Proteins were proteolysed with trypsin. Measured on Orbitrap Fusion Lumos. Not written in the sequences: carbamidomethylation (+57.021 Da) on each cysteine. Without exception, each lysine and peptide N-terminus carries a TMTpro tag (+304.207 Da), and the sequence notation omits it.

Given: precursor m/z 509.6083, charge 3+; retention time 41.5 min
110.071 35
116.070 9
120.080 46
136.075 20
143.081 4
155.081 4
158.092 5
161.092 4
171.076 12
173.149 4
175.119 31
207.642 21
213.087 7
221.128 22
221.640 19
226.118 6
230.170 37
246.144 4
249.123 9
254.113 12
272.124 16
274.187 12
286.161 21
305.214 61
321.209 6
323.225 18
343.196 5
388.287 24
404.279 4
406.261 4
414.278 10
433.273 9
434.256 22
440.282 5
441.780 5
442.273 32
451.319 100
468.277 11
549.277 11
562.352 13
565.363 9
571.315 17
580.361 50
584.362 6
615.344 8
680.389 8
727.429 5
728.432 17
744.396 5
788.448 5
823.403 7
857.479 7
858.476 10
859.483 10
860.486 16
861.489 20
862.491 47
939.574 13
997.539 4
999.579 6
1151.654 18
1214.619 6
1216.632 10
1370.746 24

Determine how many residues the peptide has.
The peptide is 7 residues long.

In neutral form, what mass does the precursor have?
1525.803 Da, the result of (m/z minus 1.00728) times 3.

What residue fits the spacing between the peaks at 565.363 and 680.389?
The gap comes to 115.026. The residue that fits is aspartate (D), residue mass 115.027.

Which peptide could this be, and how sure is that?
#1 HEFEDNK - 98%

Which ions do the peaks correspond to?
110.071 (imm H); 120.080 (imm F); 221.640 (b1++); 286.161 (b2++); 305.214 (cleaved tag); 414.278 (a1); 442.273 (b1); 451.319 (y1); 565.363 (y2); 571.315 (b2); 680.389 (y3)